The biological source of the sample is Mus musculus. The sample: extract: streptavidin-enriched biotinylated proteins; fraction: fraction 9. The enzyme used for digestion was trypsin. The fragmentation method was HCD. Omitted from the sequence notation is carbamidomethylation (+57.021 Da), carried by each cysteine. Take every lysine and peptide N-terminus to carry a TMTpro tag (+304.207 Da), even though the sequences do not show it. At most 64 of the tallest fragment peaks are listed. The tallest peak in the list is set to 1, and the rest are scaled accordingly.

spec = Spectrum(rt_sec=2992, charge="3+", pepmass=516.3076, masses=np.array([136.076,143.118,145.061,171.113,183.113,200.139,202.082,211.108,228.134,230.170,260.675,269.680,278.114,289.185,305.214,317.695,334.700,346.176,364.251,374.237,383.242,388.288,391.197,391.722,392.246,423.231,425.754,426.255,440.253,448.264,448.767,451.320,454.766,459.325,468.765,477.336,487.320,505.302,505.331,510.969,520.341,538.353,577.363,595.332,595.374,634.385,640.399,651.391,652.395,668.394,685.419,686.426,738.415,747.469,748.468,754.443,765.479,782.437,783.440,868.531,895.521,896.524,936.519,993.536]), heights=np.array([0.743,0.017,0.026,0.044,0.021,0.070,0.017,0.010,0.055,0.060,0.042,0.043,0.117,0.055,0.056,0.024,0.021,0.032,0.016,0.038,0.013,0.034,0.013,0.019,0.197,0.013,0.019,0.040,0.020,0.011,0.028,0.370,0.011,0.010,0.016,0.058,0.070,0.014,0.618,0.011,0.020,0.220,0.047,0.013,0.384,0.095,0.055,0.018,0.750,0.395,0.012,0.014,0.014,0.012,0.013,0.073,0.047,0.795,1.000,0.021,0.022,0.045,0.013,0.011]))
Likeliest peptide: SLYNLGGSK (0.99)
Monoisotopic mass: 1545.9012 Da
Backbone bonds with an ion: 8 of 8
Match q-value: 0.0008
Source protein: Keratin, type II cytoskeletal 5 (KRT5, P13647)
Neutral mass: 1545.901 Da
Order not fixed by the main ion series: none
Assigned peaks: immonium Y (136.08), int. LG-CO (143.12), int. GS (145.06), int. LG (171.11), int. NL-CO (200.14), int. GGS (202.08), int. NL (228.13), y2-H2O++ (260.68), y2++ (269.68), int. YN (278.11), y3-H2O++ (289.19), cleaved tag (305.21), y4-H2O++ (317.70), a1 (364.25), y5-H2O++ (374.24), y5++ (383.24), int. LYN (391.20), b1 (392.25), y1 (451.32), a2 (477.34), b2-H2O (487.32), b2 (505.33), y2-H2O (520.34), y2 (538.35), y3-H2O (577.36), y3 (595.37), y4-H2O (634.39), a3 (640.40), y4 (652.40), b3 (668.39), y5-H2O (747.47), a4 (754.44), y5 (765.48), b4 (782.44), b5 (895.52)